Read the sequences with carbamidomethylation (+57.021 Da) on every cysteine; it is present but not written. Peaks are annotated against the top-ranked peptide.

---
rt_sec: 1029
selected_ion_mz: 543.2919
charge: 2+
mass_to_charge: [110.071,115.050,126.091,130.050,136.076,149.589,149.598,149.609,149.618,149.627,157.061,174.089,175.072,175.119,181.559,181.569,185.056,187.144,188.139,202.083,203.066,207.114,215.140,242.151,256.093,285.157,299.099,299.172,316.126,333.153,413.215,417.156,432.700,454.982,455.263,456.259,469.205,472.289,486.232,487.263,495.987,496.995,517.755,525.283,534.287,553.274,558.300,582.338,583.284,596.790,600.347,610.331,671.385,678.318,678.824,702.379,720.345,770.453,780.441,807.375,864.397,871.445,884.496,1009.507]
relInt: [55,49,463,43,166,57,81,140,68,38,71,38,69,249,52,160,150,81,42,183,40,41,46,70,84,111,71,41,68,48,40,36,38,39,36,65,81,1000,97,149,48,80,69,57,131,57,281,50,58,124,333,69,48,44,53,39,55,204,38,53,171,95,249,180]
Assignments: 126.091: Imm-K(ac)-NH3; 174.089: a2; 175.119: y1; 185.056: b2-NH3; 202.083: b2; 285.157: internal NK[Acetyl]; 299.099: b3-NH3; 299.172: internal K[Acetyl]Q; 316.126: b3; 413.215: internal NK[Acetyl]Q; 455.263: y4-NH3; 469.205: b4-NH3; 472.289: y4; 486.232: b4; 534.287: precursor-H2O 2+; 582.338: y5-H2O; 600.347: y5; 770.453: y6; 884.496: y7
Suggested sequence: SNNK[Acetyl]QPSLR
P(correct): 0.99
Other contenders: none
Molecular formula: C44H76N16O16 | Precursor error: +6.2 ppm | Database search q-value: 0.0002 | Source protein: Vacuolar protein-sorting-associated protein 60 (VPS60, Q03390) | Protein positions: 59-67 | Taxon: Saccharomyces cerevisiae

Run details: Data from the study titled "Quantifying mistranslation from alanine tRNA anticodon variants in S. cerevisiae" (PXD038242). Taxon: Saccharomyces cerevisiae. The sample: material: cells; medium: medium lacking leucine and uracil. The sample was digested using trypsin. Instrument used: Orbitrap Eclipse. Fragmentation used: HCD.